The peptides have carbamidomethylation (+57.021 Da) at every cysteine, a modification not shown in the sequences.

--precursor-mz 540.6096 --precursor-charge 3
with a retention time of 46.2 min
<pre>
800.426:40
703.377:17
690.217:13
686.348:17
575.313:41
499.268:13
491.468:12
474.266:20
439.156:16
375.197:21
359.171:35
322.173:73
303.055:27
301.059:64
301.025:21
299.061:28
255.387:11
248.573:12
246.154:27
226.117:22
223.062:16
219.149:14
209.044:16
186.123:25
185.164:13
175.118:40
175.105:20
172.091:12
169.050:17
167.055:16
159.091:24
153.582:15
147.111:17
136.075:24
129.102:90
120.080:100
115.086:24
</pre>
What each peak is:
175.118,y1 +R
246.154,y2 +A
375.197,y3 +E
474.266,y4 +V
575.313,y5 +T
703.377,y6 +Q
800.426,y7 +P
186.123,b2 +GK
686.348,y6-NH3
359.171,internal PFN
120.080,imm F
Possible peptides:
1) GKPFNFEPQTVEAR (prob. 99%)
Modifications: none
Elemental formula: C73H110N20O22
Precursor mass error: -2.1 ppm
Bond coverage: 8 of 13
Organism: Nitrospira moscoviensis
Stretches of unproven order: G1-K2, P3-E7

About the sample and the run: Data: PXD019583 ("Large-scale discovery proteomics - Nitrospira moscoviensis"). The sample analysed here came from Nitrospira moscoviensis. Experimental condition: run type: fraction series; strain: M-1; genome: NZ_CP011801.1; material: cells; medium: NOB mineral salts medium with nitrite; setting: membrane bioreactor, steady state; extract: soluble protein fraction, high pH reversed-phase fractionated; fraction: high pH fraction 5. Protease used: trypsin. Instrument: Q Exactive.